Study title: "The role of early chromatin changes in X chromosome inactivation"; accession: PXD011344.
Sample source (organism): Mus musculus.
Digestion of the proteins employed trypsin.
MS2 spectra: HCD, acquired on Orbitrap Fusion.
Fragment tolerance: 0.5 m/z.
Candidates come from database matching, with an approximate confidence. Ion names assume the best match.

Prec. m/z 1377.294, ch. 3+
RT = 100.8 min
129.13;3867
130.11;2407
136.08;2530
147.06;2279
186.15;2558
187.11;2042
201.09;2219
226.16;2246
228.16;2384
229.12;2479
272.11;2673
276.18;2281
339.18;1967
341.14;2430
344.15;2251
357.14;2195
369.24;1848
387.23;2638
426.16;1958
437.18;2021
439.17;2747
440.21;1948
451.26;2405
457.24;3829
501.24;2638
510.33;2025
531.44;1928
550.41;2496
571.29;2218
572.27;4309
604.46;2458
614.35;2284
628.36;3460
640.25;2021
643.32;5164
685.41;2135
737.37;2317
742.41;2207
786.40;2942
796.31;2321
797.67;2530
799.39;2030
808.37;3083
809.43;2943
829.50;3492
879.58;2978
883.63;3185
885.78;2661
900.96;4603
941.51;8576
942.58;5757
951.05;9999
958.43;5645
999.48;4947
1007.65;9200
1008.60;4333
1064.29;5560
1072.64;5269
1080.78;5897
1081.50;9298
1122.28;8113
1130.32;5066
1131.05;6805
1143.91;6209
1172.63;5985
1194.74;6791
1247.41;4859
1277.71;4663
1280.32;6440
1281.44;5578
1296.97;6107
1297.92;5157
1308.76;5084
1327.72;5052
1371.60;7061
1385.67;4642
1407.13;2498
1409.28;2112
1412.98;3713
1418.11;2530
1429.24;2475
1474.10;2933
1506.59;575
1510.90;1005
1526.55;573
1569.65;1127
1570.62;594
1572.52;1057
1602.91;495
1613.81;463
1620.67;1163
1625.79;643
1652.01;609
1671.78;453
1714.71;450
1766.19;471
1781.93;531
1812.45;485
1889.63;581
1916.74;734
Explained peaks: 129.13 = y1-H2O | 136.08 = Y immonium | 147.06 = y1 | 226.16 = b2-H2O | 229.12 = y3²⁺ | 276.18 = y2-H2O | 341.14 = b6²⁺ | 439.17 = y3-H2O | 457.24 = y3 | 572.27 = y4 | 628.36 = b11²⁺ | 643.32 = y5 | 685.41 = b12²⁺ | 742.41 = y6 | 786.40 = b14²⁺ or y14²⁺ | 796.31 = b7 | 829.50 = y7 | 951.05 = b17²⁺ | 958.43 = y8 | 1007.65 = b18²⁺ | 1080.78 = b19²⁺ | 1130.32 = b20²⁺ or b31³⁺ | 1172.63 = y10 | 1194.74 = b21²⁺ | 1385.67 = y12 | 1781.93 = b16-H2O
Possible sequences:
  DQGSRHDSEQDNSDNNTIFVQGLGENVTIESVADYFK picked at isotope +1: 0.60
  DQGSRHDSEQ(deam)DNSDNNTIFVQGLGENVTIESVADYFK: 0.10
  DQGSRHDSEQDN(deam)SDNNTIFVQGLGENVTIESVADYFK: 0.05
  DQGSRHDSEQDNSDNN(deam)TIFVQGLGENVTIESVADYFK: 0.05
  another sequence or form: 0.20